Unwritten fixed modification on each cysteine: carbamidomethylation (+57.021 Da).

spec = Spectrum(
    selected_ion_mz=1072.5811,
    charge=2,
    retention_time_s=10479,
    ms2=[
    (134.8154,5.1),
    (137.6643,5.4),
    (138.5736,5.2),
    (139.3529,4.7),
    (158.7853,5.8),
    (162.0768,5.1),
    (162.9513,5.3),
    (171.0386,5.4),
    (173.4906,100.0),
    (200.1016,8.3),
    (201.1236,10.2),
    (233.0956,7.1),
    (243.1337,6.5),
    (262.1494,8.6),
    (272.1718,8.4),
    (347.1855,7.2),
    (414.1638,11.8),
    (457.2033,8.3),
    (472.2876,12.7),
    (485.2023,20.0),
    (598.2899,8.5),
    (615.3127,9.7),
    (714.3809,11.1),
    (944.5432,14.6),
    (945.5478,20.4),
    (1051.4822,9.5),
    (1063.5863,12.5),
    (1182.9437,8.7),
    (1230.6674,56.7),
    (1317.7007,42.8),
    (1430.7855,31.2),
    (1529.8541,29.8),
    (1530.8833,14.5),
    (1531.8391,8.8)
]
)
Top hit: QASSGAIVLSPAMQAFISLPR (0.90)
PTMs: none
Calculated monoisotopic mass: 2143.1460 Da
Matched intensity: 52%
Bonds covered: 7 of 20
From protein: Nck-associated protein 1-like (Nckap1l, Q8K1X4)
Order not shown by the fragments: Q1-A2, S3-I7, P11-I17, S18-L19, P20-R21
Peak assignments:
mz,ion
1230.6674,y11
1317.7007,y12
1430.7855,y13
1529.8541,y14
485.2023,b6-NH3
472.2876,y4
1063.5863,parent-H2O++
414.1638,b5-NH3
714.3809,b8
201.1236,int. LS
615.3127,b7
598.2899,b7-NH3
272.1718,y2
200.1016,b2

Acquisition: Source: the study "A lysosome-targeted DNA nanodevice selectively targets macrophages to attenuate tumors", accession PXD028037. The sample derives from Mus musculus. Cells lysed in 4% sodium deoxycholate, reduced with DTT, alkylated with iodoacetamide, trypsin digested overnight, SDC removed by TFA precipitation, desalted on Oasis HLB µElution plate; LC-MS/MS on Orbitrap Fusion Lumos. The sample was digested using trypsin. Instrument and fragmentation method: Orbitrap Fusion Lumos, HCD.